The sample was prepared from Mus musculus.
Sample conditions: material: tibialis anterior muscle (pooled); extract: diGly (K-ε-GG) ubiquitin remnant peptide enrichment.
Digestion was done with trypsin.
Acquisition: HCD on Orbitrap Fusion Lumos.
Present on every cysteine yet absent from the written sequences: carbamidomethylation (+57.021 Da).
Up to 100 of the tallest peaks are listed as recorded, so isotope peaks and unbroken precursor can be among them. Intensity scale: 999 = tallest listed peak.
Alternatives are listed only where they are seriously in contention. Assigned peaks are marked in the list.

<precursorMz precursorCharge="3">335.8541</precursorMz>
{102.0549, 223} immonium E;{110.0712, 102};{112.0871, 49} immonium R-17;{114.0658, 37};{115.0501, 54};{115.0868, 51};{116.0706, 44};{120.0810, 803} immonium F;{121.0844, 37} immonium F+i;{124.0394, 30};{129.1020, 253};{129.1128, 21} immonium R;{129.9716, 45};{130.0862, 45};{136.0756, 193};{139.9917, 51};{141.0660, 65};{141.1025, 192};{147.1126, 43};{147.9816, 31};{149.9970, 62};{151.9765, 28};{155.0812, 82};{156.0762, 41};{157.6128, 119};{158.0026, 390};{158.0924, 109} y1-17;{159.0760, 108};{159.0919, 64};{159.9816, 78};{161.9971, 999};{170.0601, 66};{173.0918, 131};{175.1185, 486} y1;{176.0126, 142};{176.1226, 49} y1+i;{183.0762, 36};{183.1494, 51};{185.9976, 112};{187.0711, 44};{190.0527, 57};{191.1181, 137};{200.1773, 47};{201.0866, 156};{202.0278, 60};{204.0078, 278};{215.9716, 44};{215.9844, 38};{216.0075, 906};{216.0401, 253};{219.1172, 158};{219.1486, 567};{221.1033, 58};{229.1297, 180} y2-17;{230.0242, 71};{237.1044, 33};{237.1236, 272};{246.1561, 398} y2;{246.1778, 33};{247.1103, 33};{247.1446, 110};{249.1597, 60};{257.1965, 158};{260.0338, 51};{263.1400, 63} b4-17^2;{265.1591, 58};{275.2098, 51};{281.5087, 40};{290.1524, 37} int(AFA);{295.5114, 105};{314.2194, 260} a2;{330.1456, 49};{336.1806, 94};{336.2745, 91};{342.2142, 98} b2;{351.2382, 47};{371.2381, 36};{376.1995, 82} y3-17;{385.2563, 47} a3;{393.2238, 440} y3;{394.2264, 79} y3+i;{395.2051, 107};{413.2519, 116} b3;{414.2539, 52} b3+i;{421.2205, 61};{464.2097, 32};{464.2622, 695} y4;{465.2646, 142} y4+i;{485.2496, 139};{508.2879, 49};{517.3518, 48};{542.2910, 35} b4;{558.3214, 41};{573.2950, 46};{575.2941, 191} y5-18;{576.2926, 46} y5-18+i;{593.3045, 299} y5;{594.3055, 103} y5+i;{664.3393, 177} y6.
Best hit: K(gg)VAEAFAR (99%)
Modifications: a diglycine remnant of ubiquitin on K1; Formula: C44H72N14O13; Precursor mass error: +0.1 ppm; Explained intensity: 39%; From protein: Glycerol-3-phosphate dehydrogenase [NAD(+)], cytoplasmic (Gpd1, P13707); Precursor neutral mass: 1004.540 Da